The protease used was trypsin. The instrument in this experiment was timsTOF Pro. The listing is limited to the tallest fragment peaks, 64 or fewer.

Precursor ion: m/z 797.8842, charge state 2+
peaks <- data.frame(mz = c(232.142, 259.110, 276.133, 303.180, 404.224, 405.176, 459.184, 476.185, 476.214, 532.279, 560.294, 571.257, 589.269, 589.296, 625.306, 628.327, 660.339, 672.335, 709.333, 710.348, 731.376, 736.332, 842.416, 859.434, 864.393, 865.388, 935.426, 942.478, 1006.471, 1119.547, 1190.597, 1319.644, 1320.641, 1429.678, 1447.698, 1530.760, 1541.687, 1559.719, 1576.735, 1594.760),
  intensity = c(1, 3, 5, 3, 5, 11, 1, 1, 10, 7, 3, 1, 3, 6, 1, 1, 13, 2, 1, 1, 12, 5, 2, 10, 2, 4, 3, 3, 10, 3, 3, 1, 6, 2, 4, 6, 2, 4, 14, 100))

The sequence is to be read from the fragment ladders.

Charge 2+ and m/z 797.8842 put the neutral mass of the precursor at 1593.754 Da.

In the y series, reading runs from the C-terminus and begins at water plus a proton (19.018):
y2 232.142: +213.124 = a gap that fits G + R, or N + V (order open)
y3 303.180: +71.038 = A
y4 404.224: +101.044 = T
y5 532.279: +128.055 = Q
y6 660.339: +128.060 = Q
y7 731.376: +71.037 = A
y8 859.434: +128.058 = Q
y9 1006.471: +147.037 = M(+15.99)
y10 1119.547: +113.076 = L/I
y11 1190.597: +71.050 = A
y12 1319.644: +129.047 = E
y13 1447.698: +128.054 = Q
From the last y ion up to MH+: 147.06 = F

The b ladder begins at 1.007 (a proton) and is read from the N-terminus:
b2 276.133: +275.126 = a gap that fits F + Q, or K + M(+15.99) (order open)
b3 405.176: +129.043 = E
b4 476.214: +71.038 = A
b5 589.296: +113.082 = L/I
b6 736.332: +147.036 = M(+15.99)
b7 864.393: +128.061 = Q
b8 935.426: +71.033 = A

Partial sequence: FQEALM(ox)QAQQTA[gap 213.124]. L stands for leucine or isoleucine, which have the same mass.

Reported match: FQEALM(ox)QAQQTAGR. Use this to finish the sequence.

- GR: calculated 213.123, observed 213.124
Its calculated mass is 1593.757 Da, and the precursor gives 1593.754.

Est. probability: 99%
What each peak is: 232.142 (y2) | 259.110 (b2-NH3) | 276.133 (b2) | 303.180 (y3) | 404.224 (y4) | 405.176 (b3) | 459.184 (b4-NH3) | 476.214 (b4) | 532.279 (y5) | 589.296 (b5) | 660.339 (y6) | 672.335 (b6-CH4SO) | 731.376 (y7) | 736.332 (b6) | 842.416 (y8-NH3) | 859.434 (y8) | 864.393 (b7) | 935.426 (b8) | 942.478 (y9-CH4SO) | 1006.471 (y9) | 1119.547 (y10) | 1190.597 (y11) | 1319.644 (y12) | 1429.678 (y13-H2O) | 1447.698 (y13) | 1594.760 (precursor)